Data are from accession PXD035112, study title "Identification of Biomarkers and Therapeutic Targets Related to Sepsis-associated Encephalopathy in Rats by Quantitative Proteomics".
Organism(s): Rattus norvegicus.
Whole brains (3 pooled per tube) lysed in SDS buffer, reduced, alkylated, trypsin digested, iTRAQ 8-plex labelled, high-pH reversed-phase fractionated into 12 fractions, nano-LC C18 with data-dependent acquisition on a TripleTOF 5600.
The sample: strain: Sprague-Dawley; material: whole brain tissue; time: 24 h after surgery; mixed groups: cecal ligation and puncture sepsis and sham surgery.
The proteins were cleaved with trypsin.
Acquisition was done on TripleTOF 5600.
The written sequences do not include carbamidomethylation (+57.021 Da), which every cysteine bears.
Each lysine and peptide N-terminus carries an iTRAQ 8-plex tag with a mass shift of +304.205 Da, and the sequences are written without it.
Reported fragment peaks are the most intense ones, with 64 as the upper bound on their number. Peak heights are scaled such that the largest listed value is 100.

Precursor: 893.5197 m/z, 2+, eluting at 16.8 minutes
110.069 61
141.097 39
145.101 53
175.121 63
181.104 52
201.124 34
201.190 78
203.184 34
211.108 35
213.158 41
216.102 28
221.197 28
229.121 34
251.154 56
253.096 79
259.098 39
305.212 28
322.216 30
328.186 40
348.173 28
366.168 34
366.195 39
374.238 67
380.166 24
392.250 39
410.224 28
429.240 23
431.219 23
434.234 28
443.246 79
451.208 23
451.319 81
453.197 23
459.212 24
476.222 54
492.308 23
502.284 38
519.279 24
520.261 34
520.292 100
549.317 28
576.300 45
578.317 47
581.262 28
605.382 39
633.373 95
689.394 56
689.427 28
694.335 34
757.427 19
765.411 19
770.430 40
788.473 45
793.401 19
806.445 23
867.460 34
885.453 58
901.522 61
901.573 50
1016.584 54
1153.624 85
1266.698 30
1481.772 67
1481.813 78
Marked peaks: 175.121 y(1), 576.300 y(6), 689.394 y(7), 788.473 y(8), 1016.584 y(10), 1153.624 y(11), 1266.698 y(12), 392.250 b(1), 549.317 b(7)++, 806.445 b(13)++, 502.284 b(2)-H2O, 867.460 b(5)-H2O, 492.308 a(2), 605.382 a(3), 328.186 int. DIV, 110.069 Imm-H, 305.212 intact tag
Peptide call: SQIHDIVLVGGSTR
Reliability: high, 99%
Modifications: only the fixed ones; Formula: C70[13C]7H132N23[15N]O24; Monoisotopic mass: 1785.0052 Da; Error: +11.0 ppm; Share of listed intensity explained: 26%; Bond coverage: 8 of 13; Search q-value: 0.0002; Precursor neutral mass: 1785.025 Da; Residues the ladder does not order: D5-I6, V9-T13